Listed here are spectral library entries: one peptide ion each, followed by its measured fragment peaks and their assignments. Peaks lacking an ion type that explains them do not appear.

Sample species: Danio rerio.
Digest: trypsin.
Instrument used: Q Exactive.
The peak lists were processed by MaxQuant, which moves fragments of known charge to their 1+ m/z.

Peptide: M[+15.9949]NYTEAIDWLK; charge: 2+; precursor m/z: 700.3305
102.0550 / 201 immonium E
129.1022 / 482 y1-H2O
130.0862 / 305 y1-NH3
136.0756 / 999 immonium Y
147.1128 / 641 y1
159.0916 / 410 immonium W
198.0870 / 258 b2-CH4SO
245.0587 / 232 b2-NH3
260.1966 / 310 y2
262.0853 / 942 b2
361.1509 / 204 b3-CH4SO
425.1491 / 361 b3
446.2757 / 393 y3
561.3060 / 307 y4
674.3790 / 151 y5
745.4228 / 422 y6
856.4627 / 129 y7-H2O
874.4561 / 368 y7
975.5115 / 894 y8
1138.5671 / 467 y9
ID confidence: firm, 99%

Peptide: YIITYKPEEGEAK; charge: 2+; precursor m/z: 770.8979
129.1022 / 992 y1-H2O
130.0864 / 275 y1-NH3
136.0758 / 783 immonium Y
147.1131 / 361 y1
215.1386 / 132 int IT
218.1495 / 293 y2
249.1598 / 999 a2
277.1553 / 599 b2
329.1813 / 152 y3-H2O
404.2157 / 92 y4
576.2819 / 121 y10²⁺
632.8184 / 247 y11²⁺
759.3536 / 692 y7
1050.4923 / 134 y9
1151.5529 / 394 y10
ID confidence: firm, 99%